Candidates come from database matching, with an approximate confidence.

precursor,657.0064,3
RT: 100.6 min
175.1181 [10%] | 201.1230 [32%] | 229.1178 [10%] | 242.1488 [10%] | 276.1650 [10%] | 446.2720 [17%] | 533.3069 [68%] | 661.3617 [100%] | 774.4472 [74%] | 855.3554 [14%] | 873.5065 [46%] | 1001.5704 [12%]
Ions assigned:
y1 175.1181
y2 276.1650
y4 446.2720
y5 533.3069
y6 661.3617
y7 774.4472
y8 873.5065
y9 1001.5704
b2 229.1178
b8 855.3554
a2 201.1230
internal LQ 242.1488
Putative IDs:
- VETTGM[Oxidation]YGLQVIQSGITR (prob. 99%)
Modifications: oxidation on M6
Formula: C84H141N23O29S
Monoisotopic mass: 1967.9986 Da
Explained intensity: 100%
From protein: Subtilase-like serine protease (VLE, A9ZNH0)
Organism: Chlamydomonas reinhardtii
Precursor neutral mass: 1967.997 Da
Residues the ladder does not order: V1-E2, T3-G8, G15-I16

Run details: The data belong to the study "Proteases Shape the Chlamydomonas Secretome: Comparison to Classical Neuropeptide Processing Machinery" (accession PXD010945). This sample is of Chlamydomonas reinhardtii origin. The enzyme used for digestion was trypsin. The mass spectrometer used for acquisition was Orbitrap Fusion.